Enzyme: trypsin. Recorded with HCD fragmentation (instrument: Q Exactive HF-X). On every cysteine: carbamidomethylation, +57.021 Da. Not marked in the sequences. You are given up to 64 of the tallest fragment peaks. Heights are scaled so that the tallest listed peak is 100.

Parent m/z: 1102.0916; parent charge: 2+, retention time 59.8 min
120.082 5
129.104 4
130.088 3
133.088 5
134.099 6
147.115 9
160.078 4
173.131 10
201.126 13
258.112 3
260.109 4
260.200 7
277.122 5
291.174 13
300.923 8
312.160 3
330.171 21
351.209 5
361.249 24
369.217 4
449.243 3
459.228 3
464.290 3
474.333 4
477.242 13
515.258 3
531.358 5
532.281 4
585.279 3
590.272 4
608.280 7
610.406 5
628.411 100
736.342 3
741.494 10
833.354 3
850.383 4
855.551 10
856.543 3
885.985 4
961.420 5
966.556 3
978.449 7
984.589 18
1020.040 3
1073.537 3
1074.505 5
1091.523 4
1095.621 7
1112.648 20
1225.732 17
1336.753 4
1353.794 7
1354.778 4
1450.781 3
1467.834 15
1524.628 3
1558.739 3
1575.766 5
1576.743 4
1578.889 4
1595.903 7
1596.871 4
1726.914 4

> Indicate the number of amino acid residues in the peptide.
Peptide length = 19 residues.

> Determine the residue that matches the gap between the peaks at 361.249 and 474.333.
Peak-to-peak difference 113.084; matches leucine or isoleucine (L/I), residue mass 113.084.

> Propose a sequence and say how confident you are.
SLEFMQNQLQENLPGLTIK
Certainty: 99%

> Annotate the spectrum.
y6 628.411 | y3 361.249 | b3 330.171 | y10 1112.648 | y9 984.589 | y11 1225.732 | y13 1467.834 | b2 201.126 | b4 477.242 | y7 741.494 | a2 173.131 | y1 147.115 | b8 978.449 | y2 260.200 | y12 1353.794 | b5 608.280 | y10-NH3 1095.621 | y14 1595.903 | b13 1575.766 | y5 531.358 | b8-NH3 961.420 | y6-H2O 610.406 | int EF 277.122 | b9-NH3 1074.505 | imm F 120.082 | y12-NH3 1336.753 | y1-H2O 129.104 | b9 1091.523 | b7 850.383 | y4 474.333 | int MQ 260.109 | b5-H2O 590.272 | int PGLT 369.217 | b13-NH3 1558.739 | b6 736.342 | int QE 258.112 | b4-H2O 459.228 | y1-NH3 130.088 | b7-NH3 833.354 | b3-H2O 312.160 | a4 449.243